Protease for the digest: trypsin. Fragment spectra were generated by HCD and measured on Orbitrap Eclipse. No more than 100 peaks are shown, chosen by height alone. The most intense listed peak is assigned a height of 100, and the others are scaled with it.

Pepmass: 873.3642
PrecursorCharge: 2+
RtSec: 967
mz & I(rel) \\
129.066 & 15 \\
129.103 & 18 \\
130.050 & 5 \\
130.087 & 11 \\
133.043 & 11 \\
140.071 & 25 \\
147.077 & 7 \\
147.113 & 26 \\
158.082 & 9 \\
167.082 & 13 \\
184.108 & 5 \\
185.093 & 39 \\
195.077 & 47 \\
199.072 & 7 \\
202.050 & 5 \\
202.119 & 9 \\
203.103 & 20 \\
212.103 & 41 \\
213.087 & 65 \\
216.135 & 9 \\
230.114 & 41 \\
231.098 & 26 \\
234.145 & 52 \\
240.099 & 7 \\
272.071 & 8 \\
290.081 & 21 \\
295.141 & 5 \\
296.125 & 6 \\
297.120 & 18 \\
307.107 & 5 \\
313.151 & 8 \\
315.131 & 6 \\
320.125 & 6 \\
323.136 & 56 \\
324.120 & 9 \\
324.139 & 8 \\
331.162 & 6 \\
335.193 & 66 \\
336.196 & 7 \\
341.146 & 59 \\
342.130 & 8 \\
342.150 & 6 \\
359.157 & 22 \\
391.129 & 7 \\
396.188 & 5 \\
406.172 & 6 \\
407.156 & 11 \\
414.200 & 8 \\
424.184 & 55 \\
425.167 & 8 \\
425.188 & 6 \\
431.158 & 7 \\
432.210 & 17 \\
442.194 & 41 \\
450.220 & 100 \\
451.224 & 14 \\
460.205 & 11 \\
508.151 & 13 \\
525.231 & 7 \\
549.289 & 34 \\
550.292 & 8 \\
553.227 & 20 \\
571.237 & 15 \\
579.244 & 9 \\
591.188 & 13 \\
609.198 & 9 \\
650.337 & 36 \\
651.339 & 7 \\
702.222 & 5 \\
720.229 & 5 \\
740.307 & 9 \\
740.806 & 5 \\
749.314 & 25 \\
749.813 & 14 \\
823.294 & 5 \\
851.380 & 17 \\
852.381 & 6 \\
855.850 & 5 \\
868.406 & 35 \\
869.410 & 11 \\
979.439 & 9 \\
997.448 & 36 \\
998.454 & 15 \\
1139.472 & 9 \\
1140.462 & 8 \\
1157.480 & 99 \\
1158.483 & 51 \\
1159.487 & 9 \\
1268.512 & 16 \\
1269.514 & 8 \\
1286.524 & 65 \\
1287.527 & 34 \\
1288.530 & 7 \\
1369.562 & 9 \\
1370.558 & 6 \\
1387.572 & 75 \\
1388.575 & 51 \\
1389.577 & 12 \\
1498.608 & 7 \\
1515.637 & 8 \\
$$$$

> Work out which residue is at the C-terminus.
Lysine (K)

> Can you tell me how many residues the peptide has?
A total of 14 residues.

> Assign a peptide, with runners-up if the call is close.
ETQTEC(+57.02)EW(+31.99)TVDTSK
Estimated confidence: probable
Alternative assignments: n/a

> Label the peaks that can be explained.
450.220 = y4 | 1157.480 = y9 | 1387.572 = y11 | 335.193 = y3 | 213.087 = b2-H2O | 1286.524 = y10 | 341.146 = b3-H2O | 234.145 = y2 | 1388.575 = y11 M+1 | 1158.483 = y9 M+1 | 212.103 = int. TQ-H2O | 230.114 = int. TQ | 442.194 = b4-H2O | 650.337 = y6 | 997.448 = y8 | 868.406 = y7 | 1287.527 = y10 M+1 | 549.289 = y5 | 147.113 = y1 | 231.098 = b2 | 749.314 = y12-H2O++ | 359.157 = b3 | 290.081 = int. EC(+57.02) | 203.103 = a2 | 129.103 = y1-H2O | 432.210 = y4-H2O | 851.380 = y7-NH3 | 1268.512 = y10-H2O | 571.237 = b5-H2O | 998.454 = y8 M+1 | 749.813 = y12-H2O++ M+1 | 451.224 = y4 M+1 | 508.151 = int. C(+57.02)EW(+31.99) | 1389.577 = y11 M+2 | 460.205 = b4 | 869.410 = y7 M+1 | 130.087 = y1-NH3 | 133.043 = immonium C(cam) | 579.244 = y9++ | 1369.562 = y11-H2O | 1139.472 = y9-H2O | 1159.487 = y9 M+2 | 202.119 = int. TQ-CO | 216.135 = y2-H2O | 979.439 = y8-H2O | 609.198 = int. C(+57.02)EW(+31.99)T | 1515.637 = y12 | 1269.514 = y10-H2O M+1 | 342.130 = b3-NH3 | 550.292 = y5 M+1 | 272.071 = int. EC(+57.02)-H2O | 651.339 = y6 M+1 | 336.196 = y3 M+1 | 1288.530 = y10 M+2 | 391.129 = int. TEC(+57.02) | 1498.608 = y12-NH3 | 852.381 = y7-NH3 M+1 | 342.150 = b3-H2O M+1 | 331.162 = a3 | 320.125 = int. W(+31.99)T | 1370.558 = y11-H2O M+1

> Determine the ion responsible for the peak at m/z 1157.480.
The peak at m/z 1157.480 is the ion y9, which here means the last 9 residues (CEWTVDTSK), charge 1+.